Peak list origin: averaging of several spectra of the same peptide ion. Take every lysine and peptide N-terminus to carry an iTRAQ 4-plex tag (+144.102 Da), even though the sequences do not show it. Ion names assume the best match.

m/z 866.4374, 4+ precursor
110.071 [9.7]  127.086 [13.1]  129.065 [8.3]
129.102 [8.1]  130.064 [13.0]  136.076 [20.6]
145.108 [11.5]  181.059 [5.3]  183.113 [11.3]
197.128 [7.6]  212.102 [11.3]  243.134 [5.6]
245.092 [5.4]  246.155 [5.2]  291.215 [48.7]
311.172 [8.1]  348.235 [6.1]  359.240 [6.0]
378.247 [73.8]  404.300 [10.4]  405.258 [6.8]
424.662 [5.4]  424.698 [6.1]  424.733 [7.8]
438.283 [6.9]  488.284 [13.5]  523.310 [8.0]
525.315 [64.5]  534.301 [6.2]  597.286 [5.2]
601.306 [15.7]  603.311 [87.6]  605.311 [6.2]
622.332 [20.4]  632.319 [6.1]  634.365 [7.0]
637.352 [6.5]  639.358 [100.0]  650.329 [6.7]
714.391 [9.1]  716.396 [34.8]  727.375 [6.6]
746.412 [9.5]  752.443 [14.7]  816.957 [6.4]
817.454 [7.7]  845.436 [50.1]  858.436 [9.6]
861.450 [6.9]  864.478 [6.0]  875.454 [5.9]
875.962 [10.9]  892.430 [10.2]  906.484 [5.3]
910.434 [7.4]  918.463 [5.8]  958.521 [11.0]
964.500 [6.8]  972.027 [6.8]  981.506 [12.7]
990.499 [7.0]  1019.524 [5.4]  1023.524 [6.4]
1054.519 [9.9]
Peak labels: 291.22 y1+ +K; 378.25 y2+ +S; 525.32 y3+ +F; 639.36 y4+ +N; 752.44 y5+ +L; 981.51 y7+ +DN; 246.16 b1+ +T; 359.24 b2+ +I; 488.28 b3+ +E; 603.31 b4+ +D; 716.40 b5+ +I; 845.44 b6+ +E; 958.52 b7+ +L; 875.45 b12++; 1054.52 b15++ +NDE; 622.33 y4-NH3+; 817.45 a6+; 243.13 internal IE; 145.11 cleaved tag; 875.96 b12++ isotope
Candidate: TIEDIELEEFNKNDEINFDNLNFSK 0.99

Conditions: The sample comes from Plasmodium falciparum. Fragmentation | HCD.